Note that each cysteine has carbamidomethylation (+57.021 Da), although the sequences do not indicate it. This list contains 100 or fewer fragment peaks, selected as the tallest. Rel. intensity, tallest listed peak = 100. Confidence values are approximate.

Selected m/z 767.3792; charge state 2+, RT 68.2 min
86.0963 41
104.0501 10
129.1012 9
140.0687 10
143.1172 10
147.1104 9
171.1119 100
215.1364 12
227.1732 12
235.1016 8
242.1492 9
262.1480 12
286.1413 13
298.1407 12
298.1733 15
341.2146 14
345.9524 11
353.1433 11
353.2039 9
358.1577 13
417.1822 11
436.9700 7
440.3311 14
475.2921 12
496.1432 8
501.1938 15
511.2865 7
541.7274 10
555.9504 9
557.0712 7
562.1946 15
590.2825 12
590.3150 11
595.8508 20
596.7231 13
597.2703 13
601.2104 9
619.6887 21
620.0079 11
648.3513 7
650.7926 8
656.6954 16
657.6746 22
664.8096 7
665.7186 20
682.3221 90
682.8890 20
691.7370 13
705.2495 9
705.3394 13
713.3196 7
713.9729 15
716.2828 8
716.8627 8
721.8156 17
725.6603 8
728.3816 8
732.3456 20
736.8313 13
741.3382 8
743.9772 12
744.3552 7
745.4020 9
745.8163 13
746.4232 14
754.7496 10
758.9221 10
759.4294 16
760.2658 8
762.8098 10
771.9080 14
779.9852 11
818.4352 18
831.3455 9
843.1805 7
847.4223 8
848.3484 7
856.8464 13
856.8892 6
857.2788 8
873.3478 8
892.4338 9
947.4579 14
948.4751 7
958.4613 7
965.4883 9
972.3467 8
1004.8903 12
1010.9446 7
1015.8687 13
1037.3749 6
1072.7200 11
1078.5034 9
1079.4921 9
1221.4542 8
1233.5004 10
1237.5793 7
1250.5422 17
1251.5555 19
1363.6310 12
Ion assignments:
y1: 147.1104
y4: 475.2921
y5: 590.3150
y6: 705.3394
y7: 818.4352
y8: 947.4579
y9: 1078.5034
y10(2+): 597.2703
y11: 1250.5422
y12: 1363.6310
y12(2+): 682.3221
b2: 171.1119
b4: 341.2146
y1-H2O: 129.1012
a2: 143.1172
ELD internal: 358.1577
Imm-L/I: 86.0963
Imm-M: 104.0501
y11 iso1: 1251.5555
Putative peptide: AVLGDMELDDTLNK
Match confidence: 0.99
Mods: none
Formula: C64H108N16O25S
Intensity explained: 33%
Bond coverage: 10 of 13
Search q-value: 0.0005
Protein: Phosphoesterase (hflC, I3R2N0)
Organism: Haloferax mediterranei
Residues the ladder does not order: A1-V2, T11-N13

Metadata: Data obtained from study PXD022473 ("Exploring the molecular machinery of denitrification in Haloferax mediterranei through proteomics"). Organism(s): Haloferax mediterranei ATCC 33500. The digesting enzyme was trypsin. Ions fragmented via CID.